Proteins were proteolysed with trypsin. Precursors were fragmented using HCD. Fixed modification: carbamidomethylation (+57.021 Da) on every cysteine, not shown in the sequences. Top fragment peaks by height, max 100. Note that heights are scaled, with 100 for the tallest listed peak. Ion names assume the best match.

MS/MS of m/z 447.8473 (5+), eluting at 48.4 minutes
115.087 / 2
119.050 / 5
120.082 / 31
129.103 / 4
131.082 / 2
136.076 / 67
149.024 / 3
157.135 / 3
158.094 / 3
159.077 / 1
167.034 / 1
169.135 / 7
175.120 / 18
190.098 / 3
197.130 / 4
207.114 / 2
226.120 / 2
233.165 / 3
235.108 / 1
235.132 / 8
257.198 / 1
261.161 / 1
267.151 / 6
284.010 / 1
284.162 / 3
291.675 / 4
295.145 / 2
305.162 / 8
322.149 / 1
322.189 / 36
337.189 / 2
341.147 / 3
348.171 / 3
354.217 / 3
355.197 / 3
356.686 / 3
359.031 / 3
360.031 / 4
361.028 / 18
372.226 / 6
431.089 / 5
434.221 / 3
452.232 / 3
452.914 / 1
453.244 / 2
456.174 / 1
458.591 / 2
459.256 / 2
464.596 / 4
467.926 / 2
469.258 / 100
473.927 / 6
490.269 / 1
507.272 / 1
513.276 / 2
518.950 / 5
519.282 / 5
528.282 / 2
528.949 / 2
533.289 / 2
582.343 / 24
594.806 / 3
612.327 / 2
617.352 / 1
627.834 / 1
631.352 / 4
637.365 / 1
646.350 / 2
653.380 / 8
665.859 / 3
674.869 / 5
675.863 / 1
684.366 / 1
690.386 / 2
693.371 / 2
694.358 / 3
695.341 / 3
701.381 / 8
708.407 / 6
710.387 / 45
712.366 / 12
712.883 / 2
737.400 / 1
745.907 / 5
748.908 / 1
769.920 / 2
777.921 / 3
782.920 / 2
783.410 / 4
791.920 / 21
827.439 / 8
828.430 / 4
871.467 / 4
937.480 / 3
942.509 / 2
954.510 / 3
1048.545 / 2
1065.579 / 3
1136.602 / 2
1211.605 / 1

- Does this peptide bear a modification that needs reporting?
  No, nothing to report.

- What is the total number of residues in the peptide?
  19 amino acid residues.

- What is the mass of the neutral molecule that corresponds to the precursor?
  In daltons, 2234.200, from (m/z − 1.00728) × 5.

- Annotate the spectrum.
  175.120 y1
322.189 y2
469.258 y3
235.132 y3^2+
582.343 y4
291.675 y4^2+
653.380 y5
257.198 b2
129.103 b2^2+
372.226 b3
712.366 b6
356.686 b6^2+
937.480 b8
1065.579 b9
533.289 b9^2+
631.352 b11^2+
674.869 b12^2+
710.387 b13^2+
473.927 b13^3+
791.920 b14^2+
528.282 b14^3+
827.439 b15^2+
158.094 y1-NH3
305.162 y2-NH3
452.232 y3-NH3
354.217 b3-H2O
355.197 b3-NH3
694.358 b6-H2O
695.341 b6-NH3
348.171 b6-NH3^2+
1048.545 b9-NH3
665.859 b12-H2O^2+
701.381 b13-H2O^2+
782.920 b14-H2O^2+
783.410 b14-NH3^2+
131.082 internal SA-CO
159.077 internal SA
169.135 internal PV-CO
197.130 internal PV
207.114 internal AY-CO
226.120 internal PQ
233.165 internal LF-CO
235.108 internal AY
261.161 internal LF
267.151 internal FF-CO
284.162 internal PVS
295.145 internal FF
341.147 internal PNE
456.174 internal DPNE
637.365 internal PQKPVS
120.082 imm(F)
136.076 imm(Y)

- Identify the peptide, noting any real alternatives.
  - KKDPNEPQKPVSAYALFFR (prob. 99%)

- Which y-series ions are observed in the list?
  y1, y2, y3, y4 and y5.

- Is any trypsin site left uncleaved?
  2, C-terminal to K1 and K2.